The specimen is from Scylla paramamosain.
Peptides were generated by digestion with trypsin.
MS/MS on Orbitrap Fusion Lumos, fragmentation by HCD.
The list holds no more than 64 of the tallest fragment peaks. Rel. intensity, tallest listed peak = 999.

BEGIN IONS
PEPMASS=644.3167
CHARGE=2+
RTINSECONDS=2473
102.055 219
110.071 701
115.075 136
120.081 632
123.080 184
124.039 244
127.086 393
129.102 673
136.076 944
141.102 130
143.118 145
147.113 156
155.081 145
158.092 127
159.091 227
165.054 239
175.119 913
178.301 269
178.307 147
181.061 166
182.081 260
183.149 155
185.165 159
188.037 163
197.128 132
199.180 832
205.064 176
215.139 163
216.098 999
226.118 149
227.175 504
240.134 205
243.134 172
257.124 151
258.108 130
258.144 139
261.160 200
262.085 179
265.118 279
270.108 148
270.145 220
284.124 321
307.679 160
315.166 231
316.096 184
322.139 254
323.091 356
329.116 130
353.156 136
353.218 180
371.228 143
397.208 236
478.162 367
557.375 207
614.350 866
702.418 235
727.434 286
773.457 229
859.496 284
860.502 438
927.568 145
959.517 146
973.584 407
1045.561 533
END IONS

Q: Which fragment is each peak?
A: 182.081 -> y_1 +Y, 329.116 -> y_2 +M(ox), 258.144 -> b_2 +KE, 371.228 -> b_3 +L, 702.418 -> b_6 +FLA, 773.457 -> b_7 +A, 959.517 -> b_9 +EG, 265.118 -> y_2-CH4SO, 322.139 -> y_3-CH4SO, 240.134 -> b_2-H2O, 353.218 -> b_3-H2O, 614.350 -> b_5-NH3, 307.679 -> b_5-NH3^2, 258.108 -> int. AEG, 102.055 -> E immonium, 120.081 -> F immonium, 136.076 -> Y immonium

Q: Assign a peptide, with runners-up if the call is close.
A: KELFLAAEGM(ox)Y
How sure: 99%
Next best: none

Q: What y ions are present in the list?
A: y1 and y2.